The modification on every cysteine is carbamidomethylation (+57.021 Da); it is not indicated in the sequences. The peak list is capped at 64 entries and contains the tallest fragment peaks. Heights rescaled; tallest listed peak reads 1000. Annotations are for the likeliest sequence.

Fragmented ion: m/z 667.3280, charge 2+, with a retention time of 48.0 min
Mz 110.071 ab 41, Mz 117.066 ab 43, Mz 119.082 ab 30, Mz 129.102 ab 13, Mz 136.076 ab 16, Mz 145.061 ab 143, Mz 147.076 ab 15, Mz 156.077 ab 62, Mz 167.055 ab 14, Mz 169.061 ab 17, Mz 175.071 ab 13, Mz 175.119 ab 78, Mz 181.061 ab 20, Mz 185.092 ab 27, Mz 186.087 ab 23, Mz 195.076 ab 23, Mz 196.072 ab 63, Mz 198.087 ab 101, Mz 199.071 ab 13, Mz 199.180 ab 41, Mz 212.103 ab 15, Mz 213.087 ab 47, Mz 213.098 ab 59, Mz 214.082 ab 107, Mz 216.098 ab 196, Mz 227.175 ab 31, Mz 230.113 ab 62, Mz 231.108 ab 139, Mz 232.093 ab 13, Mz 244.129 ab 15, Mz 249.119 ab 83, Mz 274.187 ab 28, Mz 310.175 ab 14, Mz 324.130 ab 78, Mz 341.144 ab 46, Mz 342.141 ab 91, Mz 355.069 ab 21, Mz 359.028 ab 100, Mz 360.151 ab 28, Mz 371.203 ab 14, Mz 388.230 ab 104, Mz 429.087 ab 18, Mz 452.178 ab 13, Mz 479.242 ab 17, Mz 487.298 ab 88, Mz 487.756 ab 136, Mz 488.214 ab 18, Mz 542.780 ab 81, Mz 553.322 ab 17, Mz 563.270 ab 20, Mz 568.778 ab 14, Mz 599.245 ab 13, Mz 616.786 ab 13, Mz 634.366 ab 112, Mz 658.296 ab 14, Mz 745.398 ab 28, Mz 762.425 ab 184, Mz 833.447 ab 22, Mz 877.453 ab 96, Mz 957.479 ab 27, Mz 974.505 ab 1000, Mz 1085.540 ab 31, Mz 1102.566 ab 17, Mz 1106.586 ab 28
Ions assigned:
  175.12 y1
  274.19 y2
  388.23 y3
  487.30 y4
  634.37 y5
  762.43 y6
  877.45 y7
  974.51 y8
  487.76 y8++
  1102.57 y9
  145.06 b2
  232.09 b3
  360.15 b4
  371.20 y3-NH3
  745.40 y6-NH3
  957.48 y8-NH3
  479.24 y8-NH3++
  1085.54 y9-NH3
  542.78 y9-H2O++
  214.08 b3-H2O
  342.14 b4-H2O
  117.07 a2
  147.08 SS-CO internal
  175.07 SS internal
  185.09 PD-CO internal
  198.09 SQ-H2O internal
  213.09 PD internal
  216.10 SQ internal
  341.14 QPD internal
  488.21 PDQF internal
Assignment: GSSQPDQFVNVR
Estimated confidence: firm
Chemical formula: C56H88N18O20; Theoretical neutral mass: 1332.6422 Da; Error: -0.6 ppm; Intensity explained: 72%; Bonds covered: 10 of 11; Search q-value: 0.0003; Protein: Eukaryotic translation initiation factor 3 subunit D (A0A0F7SMQ5); Taxon: Phaffia rhodozyma

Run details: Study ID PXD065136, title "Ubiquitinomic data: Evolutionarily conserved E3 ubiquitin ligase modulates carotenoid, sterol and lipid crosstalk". The sample analysed here came from Phaffia rhodozyma. Sample details: strain: CBS 6938; material: cells; time: 12 h culture; extract: K-ε-GG ubiquitin remnant peptide enrichment. Digested with trypsin. Instrument: Q Exactive HF-X (fragmentation by HCD).